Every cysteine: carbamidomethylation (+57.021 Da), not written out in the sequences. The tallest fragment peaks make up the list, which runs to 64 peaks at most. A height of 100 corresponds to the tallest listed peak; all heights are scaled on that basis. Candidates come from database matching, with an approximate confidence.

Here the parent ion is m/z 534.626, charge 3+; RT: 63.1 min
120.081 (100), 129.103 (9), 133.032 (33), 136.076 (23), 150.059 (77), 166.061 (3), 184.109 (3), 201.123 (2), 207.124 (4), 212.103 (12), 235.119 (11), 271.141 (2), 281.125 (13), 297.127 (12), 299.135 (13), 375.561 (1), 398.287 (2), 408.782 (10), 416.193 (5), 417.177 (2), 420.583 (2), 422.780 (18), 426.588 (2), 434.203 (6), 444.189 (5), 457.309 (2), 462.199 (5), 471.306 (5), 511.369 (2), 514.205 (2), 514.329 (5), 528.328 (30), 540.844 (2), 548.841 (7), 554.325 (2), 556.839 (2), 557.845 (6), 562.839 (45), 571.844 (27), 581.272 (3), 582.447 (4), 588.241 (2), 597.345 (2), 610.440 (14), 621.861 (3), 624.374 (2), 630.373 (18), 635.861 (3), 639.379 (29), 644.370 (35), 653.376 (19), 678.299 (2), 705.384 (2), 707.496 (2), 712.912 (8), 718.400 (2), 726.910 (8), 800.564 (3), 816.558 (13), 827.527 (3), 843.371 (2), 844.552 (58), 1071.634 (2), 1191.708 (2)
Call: LKRLVPHPNSYFM
P(correct): 99%
Lower-ranked matches: none
Mods: none
Explained intensity: 75%
Neutral mass: 1600.856 Da
Order taken from the database: L1-R3
Assigned peaks: [(120.081, "imm F"), (150.059, "y1"), (844.552, "b7"), (562.839, "b10-H2O++"), (644.370, "b11-H2O++"), (528.328, "b9++"), (571.844, "b10++"), (136.076, "imm Y"), (653.376, "b11++"), (422.780, "b7++"), (610.440, "b5"), (281.125, "internal PNS-H2O"), (816.558, "a7"), (299.135, "internal PNS"), (212.103, "internal PN"), (297.127, "y2"), (235.119, "internal PH"), (726.910, "b12++"), (471.306, "b8++"), (462.199, "internal PNSY"), (582.447, "a5"), (207.124, "internal PH-CO"), (184.109, "internal PN-CO"), (827.527, "b7-NH3"), (398.287, "b3"), (718.400, "b12-NH3++"), (707.496, "b6"), (511.369, "b4")]

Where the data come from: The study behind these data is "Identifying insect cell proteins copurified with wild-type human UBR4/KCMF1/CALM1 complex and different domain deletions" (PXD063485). The sample originates from Trichoplusia ni. Complexes overexpressed in High Five cells, purified by HisTrap and size-exclusion chromatography; in-solution urea denaturation, DTT/IAA, digestion with trypsin, LysC or AspN (semi-specific N-terminal search); Orbitrap Exploris 480. Recorded for this sample: strain: High Five cells; material: purified recombinant human UBR4/KCMF1/CALM1 complex with copurified insect proteins; extract: HisTrap affinity and size-exclusion purification. The digestion used Asp-N. Acquisition details: instrument Orbitrap Exploris 480, fragmentation HCD.